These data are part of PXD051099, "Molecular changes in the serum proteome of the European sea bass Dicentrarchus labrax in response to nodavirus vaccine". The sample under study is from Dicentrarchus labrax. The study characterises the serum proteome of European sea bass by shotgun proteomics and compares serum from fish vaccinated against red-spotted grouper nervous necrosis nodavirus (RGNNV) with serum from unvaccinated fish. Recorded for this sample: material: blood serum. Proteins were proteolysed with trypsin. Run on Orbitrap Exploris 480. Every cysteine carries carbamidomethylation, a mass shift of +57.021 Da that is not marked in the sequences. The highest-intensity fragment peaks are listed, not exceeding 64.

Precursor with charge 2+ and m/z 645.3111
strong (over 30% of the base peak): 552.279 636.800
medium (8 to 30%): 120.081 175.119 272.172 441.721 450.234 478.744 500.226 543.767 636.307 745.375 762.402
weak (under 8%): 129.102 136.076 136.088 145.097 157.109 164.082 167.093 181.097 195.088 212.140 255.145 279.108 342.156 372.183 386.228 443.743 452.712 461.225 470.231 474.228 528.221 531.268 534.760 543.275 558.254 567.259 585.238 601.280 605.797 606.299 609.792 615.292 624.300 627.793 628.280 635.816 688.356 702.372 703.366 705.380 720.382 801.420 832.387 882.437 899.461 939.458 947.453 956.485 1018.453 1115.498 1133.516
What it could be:
1. ADFGHGGGYRPR - 0.99
Chemical formula: C56H80N20O16
Calculated monoisotopic mass: 1288.6061 Da
Error: +1.2 ppm
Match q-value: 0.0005
Annotation: 120.081: imm. F, 136.076: imm. Y, 157.109: y1-H2O, 167.093: internal GH-CO, 175.119: y1, 195.088: internal GH, 255.145: y2-NH3, 272.172: y2, 342.156: internal FGH, 441.721: y8-NH3^2, 450.234: y8^2, 470.231: y9-NH3^2, 478.744: y9^2, 500.226: a5, 528.221: b5, 543.767: y10-NH3^2, 552.279: y10^2, 558.254: b11^2, 585.238: b6, 601.280: y11-NH3^2, 609.792: y11^2, 636.307: parent-H2O^2, 636.800: parent-NH3^2, 688.356: y6-NH3, 705.380: y6, 745.375: y7-NH3, 762.402: y7, 882.437: y8-NH3, 899.461: y8, 939.458: y9-NH3, 956.485: y9, 1018.453: b10, 1115.498: b11